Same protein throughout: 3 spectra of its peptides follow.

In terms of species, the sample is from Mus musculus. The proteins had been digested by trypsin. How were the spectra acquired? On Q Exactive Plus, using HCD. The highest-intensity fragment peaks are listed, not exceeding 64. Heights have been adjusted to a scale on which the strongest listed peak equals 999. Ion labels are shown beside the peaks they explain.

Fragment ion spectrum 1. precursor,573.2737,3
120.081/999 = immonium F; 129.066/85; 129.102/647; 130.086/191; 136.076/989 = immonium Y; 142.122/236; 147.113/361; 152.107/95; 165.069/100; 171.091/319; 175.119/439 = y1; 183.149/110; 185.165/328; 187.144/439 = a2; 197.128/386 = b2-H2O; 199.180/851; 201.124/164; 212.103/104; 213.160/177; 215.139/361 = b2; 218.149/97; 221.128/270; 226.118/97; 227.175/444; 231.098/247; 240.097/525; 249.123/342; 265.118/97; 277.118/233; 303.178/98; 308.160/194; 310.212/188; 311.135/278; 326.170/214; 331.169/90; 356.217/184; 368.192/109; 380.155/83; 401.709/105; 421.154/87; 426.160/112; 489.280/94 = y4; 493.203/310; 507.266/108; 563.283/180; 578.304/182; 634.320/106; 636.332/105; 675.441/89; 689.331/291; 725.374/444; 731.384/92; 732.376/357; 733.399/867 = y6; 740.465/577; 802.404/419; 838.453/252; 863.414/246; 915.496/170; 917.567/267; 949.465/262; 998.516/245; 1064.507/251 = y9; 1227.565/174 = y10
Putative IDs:
1. LTFEYDSEPFGKER	99%

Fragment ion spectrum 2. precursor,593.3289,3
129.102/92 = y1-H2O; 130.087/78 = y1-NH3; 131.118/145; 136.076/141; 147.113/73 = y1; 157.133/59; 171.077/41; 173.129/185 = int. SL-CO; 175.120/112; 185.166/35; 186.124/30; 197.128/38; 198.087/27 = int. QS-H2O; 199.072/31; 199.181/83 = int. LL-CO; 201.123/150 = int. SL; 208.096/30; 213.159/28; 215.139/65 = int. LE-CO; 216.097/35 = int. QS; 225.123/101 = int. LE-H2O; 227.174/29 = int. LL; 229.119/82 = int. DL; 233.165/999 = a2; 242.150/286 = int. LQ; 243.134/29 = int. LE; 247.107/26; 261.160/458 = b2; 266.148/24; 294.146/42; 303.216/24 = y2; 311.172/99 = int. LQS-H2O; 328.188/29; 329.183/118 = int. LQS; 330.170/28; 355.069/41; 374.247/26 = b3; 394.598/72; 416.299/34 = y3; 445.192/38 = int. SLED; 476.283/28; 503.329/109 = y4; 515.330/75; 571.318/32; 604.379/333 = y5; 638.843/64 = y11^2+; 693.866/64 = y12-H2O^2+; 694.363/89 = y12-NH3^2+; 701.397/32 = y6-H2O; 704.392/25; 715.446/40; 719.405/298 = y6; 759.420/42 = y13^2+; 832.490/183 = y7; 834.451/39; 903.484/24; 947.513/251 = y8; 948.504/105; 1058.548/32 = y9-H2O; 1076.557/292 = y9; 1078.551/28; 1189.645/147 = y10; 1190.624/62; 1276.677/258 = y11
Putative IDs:
1. FLLQSLEDLDTSLRK	99%

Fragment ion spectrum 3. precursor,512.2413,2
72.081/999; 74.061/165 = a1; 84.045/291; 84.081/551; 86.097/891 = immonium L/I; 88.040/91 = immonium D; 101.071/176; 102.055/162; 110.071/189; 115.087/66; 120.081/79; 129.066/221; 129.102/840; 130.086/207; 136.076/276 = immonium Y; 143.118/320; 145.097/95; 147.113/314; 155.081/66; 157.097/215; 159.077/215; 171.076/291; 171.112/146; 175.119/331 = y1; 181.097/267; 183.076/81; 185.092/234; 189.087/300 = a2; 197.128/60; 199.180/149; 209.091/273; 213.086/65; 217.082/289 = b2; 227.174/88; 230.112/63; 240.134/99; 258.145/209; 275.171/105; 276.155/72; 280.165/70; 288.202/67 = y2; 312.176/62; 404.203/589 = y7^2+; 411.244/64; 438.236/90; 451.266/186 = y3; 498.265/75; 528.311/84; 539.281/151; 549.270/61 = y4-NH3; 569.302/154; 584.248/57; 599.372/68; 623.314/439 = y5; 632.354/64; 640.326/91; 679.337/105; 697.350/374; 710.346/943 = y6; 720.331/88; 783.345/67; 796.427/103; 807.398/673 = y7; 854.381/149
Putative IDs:
1. TDPSGDYIR	99%

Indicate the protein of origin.
Cryptochrome-2 (Cry2, Q9R194).

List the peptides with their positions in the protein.
FLLQSLEDLDTSLRK (72-86), LTFEYDSEPFGKER (114-127), TDPSGDYIR (440-448).

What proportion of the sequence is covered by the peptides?
The coverage comes to 38 of 592 residues, or 6%.